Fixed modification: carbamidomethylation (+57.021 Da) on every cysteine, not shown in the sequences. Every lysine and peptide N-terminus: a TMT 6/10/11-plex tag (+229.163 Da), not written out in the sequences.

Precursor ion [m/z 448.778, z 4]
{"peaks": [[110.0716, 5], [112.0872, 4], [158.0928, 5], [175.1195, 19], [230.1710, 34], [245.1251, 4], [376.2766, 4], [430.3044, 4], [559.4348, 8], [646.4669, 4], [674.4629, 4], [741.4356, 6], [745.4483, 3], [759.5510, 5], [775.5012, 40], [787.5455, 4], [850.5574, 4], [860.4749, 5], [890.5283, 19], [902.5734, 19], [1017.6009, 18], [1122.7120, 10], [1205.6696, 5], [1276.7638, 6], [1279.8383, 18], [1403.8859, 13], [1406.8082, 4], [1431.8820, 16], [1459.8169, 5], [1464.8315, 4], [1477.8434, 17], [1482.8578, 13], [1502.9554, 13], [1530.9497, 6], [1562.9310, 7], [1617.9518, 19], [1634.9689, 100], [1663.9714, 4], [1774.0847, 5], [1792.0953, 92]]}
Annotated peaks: y1 at 175.12; y5 at 775.50; y6 at 890.53; y9 at 1205.67; b2 at 674.46; b3 at 787.55; b4 at 902.57; b5 at 1017.60; b7 at 1431.88; b8 at 1530.95; y1-NH3 at 158.09; y2-NH3 at 245.13; a1 at 559.43; a2 at 646.47; a3 at 759.55; a7 at 1403.89; a8 at 1502.96; precursor at 1792.10; immonium R-NH3 at 112.09; whole tag at 230.17
Candidate sequences: {"KSLDDGKVSR": "99%"}
PTMs: only the fixed ones | Chemical formula: C69[13C]12H141N18[15N]3O23 | Calculated mass: 1791.0823 Da | Explained intensity: 58% | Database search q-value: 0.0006 | Protein: SEC23-interacting protein (SEC23IP, Q9Y6Y8) | Taxon: Homo sapiens

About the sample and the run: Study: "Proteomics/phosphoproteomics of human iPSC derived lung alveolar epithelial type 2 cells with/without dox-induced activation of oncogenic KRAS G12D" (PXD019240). The sample originates from Homo sapiens. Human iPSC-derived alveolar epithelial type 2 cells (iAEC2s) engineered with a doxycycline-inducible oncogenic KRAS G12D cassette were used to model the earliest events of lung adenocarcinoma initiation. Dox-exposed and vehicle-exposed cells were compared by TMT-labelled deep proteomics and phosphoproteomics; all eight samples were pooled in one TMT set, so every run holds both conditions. Conditions of this sample: strain: iPSC line with NKX2-1 GFP and SFTPC tdTomato reporters; material: iPSC-derived alveolar epithelial type 2 cells; genotype: doxycycline-inducible KRAS G12D in AAVS1; extract: whole proteome; tmt mix: doxycycline vs vehicle. The digesting enzyme was trypsin. Instrument of acquisition: Q Exactive HF-X. The peak lists were processed by MaxQuant, which moves fragments of known charge to their 1+ m/z.